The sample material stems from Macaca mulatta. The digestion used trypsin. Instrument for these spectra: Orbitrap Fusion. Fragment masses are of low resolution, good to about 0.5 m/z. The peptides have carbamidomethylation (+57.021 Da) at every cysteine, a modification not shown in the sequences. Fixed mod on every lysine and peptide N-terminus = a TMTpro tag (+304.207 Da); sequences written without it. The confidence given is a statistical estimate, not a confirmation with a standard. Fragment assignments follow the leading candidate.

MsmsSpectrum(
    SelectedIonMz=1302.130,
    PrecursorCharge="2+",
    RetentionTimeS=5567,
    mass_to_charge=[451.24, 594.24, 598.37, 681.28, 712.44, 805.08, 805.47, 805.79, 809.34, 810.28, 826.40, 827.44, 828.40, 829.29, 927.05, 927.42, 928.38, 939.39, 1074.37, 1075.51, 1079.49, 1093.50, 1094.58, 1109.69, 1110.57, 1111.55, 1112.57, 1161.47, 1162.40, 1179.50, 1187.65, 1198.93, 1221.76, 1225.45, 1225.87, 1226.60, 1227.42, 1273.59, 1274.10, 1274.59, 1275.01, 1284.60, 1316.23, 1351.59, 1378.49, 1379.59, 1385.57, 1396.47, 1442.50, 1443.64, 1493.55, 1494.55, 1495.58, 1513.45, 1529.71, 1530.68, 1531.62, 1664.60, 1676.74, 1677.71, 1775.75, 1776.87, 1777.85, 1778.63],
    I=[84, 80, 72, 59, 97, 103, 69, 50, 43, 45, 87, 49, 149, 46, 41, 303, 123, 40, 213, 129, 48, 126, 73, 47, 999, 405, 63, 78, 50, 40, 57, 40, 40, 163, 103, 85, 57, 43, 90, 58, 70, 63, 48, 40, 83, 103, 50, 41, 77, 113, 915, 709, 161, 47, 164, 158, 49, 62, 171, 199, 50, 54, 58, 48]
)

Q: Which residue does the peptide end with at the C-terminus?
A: That is lysine (K).

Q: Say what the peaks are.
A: y1 +K 451.24 | y2 +F 598.37 | y3 +N 712.44 | y4 +N 826.40 | y5 +L 939.39 | y7 +GN 1110.57 | y8 +D 1225.45 | y9 +C 1385.57 | y11 +SG 1529.71 | y12 +F 1676.74 | y13 +V 1775.75 | b2 +CE 594.24 | b3 +S 681.28 | b4 +F 828.40 | b5 +V 927.42 | b6 +F 1074.37 | b7 +S 1161.47 | b9 +GC 1378.49 | b10 +D 1493.55 | b12 +GN 1664.60 | y4-NH3 809.34 | y7-NH3 1093.50 | b4-H2O 810.28 | y4 M+1 827.44 | b4 M+1 829.29 | b5 M+1 928.38 | b6 M+1 1075.51 | y7-NH3 M+1 1094.58 | y7 M+1 1111.55 | b7 M+1 1162.40 | b10 M+1 1494.55 | y11 M+1 1530.68 | y12 M+1 1677.71 | y13 M+1 1776.87

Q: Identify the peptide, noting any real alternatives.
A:
#1 CESFVFSGCDGNLNNFK, 99%

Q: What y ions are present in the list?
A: y1, y2, y3, y4, y5, y7, y8, y9, y11, y12 and y13.